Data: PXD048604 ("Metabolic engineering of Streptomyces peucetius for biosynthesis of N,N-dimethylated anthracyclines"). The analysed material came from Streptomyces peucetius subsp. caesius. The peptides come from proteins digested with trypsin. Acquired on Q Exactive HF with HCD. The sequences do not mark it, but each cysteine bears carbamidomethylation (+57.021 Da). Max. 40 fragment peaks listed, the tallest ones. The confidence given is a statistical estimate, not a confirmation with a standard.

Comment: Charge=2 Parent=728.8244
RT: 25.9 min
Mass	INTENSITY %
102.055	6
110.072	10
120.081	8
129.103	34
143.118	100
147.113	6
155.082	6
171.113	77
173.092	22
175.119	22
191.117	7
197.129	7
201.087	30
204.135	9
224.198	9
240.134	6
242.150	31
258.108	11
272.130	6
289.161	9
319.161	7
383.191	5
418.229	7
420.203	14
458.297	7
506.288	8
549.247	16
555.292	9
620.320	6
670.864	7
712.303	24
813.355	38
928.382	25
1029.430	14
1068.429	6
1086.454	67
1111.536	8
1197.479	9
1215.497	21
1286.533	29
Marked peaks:
mz,ion
102.06,imm. E
143.12,a_2
171.11,b_2
173.09,internal-AE-CO
175.12,y_1
201.09,internal-AE
242.15,b_3
258.11,internal-AEG
289.16,y_2
420.20,y_3
549.25,y_4
712.30,y_5
813.36,y_6
928.38,y_7
1029.43,y_8
1086.45,y_9
1197.48,y_10-H2O
1215.50,y_10
1286.53,y_11
Proposed peptide: AVAEGTDTYEMNR - near certain
Formula: C59H93N17O24S
Theoretical neutral mass: 1455.6300 Da
Mass error: +2.9 ppm
Intensity explained: 76%